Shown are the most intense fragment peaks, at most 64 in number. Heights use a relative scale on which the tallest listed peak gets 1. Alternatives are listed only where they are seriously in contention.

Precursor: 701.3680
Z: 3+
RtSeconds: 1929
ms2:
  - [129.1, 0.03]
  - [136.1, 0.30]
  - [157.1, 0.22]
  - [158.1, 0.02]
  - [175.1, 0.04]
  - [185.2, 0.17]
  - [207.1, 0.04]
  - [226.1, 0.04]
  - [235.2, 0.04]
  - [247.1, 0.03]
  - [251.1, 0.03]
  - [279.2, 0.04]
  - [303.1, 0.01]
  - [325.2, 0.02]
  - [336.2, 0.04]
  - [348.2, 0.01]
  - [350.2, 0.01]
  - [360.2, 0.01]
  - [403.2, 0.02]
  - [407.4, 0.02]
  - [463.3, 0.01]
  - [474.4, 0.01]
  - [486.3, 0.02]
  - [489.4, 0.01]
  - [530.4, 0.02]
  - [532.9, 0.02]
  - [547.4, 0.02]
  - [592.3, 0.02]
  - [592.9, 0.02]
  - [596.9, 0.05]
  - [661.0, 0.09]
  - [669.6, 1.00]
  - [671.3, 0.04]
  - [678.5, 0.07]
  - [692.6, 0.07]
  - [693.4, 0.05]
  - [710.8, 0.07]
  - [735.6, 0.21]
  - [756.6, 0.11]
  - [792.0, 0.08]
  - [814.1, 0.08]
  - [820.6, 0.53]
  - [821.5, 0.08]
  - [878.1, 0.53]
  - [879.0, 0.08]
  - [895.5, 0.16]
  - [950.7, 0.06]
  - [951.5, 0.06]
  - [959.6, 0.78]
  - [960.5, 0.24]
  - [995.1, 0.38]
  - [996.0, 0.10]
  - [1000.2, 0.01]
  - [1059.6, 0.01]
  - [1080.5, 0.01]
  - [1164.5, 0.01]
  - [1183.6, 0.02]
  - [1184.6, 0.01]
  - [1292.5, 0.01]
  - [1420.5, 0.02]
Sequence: LAYDGLNYNTYRNQIRK
ID confidence: probable
Mods: none | Precursor error: +5.6 ppm | Bonds covered: 8 of 16 | Neutral mass: 2101.082 Da | Residues the ladder does not order: N9-K17
Annotation:
y10-H2O++ 669.6
y15++ 959.6
y14++ 878.1
y13++ 820.6
y16++ 995.1
immonium Y 136.1
a2 157.1
y11++ 735.6
b2 185.2
y12++ 792.0
y10++ 678.5
y15-H2O++ 950.7
y9++ 596.9
y1-H2O 129.1

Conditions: Proteolysis: trypsin. The fragmentation method was HCD, and the measurements were made on Orbitrap Fusion. Fragments were measured at unit resolution, so match them within 0.5 m/z.